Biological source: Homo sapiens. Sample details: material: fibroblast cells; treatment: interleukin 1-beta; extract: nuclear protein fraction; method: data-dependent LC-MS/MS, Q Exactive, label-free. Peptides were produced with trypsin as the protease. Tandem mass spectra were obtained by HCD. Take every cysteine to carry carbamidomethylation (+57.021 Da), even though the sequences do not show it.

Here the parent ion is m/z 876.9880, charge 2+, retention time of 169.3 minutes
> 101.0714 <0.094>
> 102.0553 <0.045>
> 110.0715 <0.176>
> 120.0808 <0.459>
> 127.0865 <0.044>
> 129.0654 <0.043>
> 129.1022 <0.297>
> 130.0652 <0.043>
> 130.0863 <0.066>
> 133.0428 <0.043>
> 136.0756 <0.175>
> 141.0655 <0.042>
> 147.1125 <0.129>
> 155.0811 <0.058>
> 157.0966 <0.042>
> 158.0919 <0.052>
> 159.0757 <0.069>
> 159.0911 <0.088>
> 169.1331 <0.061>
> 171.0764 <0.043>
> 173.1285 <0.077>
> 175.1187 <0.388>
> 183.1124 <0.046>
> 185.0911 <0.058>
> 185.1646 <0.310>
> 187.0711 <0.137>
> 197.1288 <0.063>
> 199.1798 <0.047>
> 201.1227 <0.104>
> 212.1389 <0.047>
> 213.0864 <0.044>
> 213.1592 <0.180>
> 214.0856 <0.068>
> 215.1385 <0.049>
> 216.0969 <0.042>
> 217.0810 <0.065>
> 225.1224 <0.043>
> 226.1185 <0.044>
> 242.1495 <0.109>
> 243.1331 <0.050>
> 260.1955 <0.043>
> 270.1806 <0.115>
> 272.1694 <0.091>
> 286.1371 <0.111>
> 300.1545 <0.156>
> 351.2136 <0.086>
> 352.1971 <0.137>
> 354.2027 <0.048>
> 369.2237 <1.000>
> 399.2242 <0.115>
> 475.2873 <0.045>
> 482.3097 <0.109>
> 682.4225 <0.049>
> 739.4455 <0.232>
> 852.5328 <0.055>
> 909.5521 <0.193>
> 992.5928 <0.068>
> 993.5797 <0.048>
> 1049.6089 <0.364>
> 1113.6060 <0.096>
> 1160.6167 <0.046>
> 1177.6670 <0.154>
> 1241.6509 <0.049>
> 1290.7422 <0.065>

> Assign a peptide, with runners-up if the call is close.
LVGELQGM(ox)GLGSLLPPR [very strong, 99%]

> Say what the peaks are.
101.0714 (immonium Q), 102.0553 (immonium E), 129.1022 (int VG-CO), 157.0966 (int VG), 158.0919 (y1-NH3), 159.0757 (int GE-CO), 173.1285 (int SL-CO), 175.1187 (y1), 183.1124 (int SL-H2O), 185.1646 (a2), 187.0711 (int GE), 201.1227 (int SL), 213.1592 (b2), 215.1385 (int EL-CO), 225.1224 (int EL-H2O), 242.1495 (int LQ), 243.1331 (int EL), 270.1806 (b3), 272.1694 (y2), 286.1371 (int VGE), 300.1545 (int GEL), 351.2136 (y3-H2O), 352.1971 (y3-NH3), 369.2237 (y3), 399.2242 (b4), 482.3097 (y4), 682.4225 (y6), 739.4455 (y7), 852.5328 (y8), 909.5521 (y9), 992.5928 (y10-CH4SO), 1049.6089 (y11-CH4SO), 1113.6060 (y11), 1177.6670 (y12-CH4SO), 1290.7422 (y13-CH4SO)

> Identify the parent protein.
Tumor necrosis factor alpha-induced protein 2 (TNFAIP2, Q03169), residues 295 to 311.